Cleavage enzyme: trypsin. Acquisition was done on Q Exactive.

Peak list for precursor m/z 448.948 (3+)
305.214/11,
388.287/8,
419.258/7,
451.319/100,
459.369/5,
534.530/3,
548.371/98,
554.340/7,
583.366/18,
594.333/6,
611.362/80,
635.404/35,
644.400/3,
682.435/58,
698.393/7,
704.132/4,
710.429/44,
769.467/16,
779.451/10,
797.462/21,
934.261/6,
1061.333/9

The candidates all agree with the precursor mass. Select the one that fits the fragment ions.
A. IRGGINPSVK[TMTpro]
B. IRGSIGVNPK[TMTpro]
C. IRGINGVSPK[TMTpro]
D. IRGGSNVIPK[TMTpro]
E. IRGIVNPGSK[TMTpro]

Answer: C, IRGINGVSPK[TMTpro]. b and y ions with a match: 2 for A, 3 for B, 7 for C, 3 for D and 1 for E.

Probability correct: 99%
Fragment matches: cleaved tag 305.214 | y1 451.319 | y2 548.371 | b5 554.340 | a6 583.366 | b6-NH3 594.333 | b6 611.362 | y3 635.404 | a7 682.435 | b7 710.429 | a8 769.467 | b8-H2O 779.451 | b8 797.462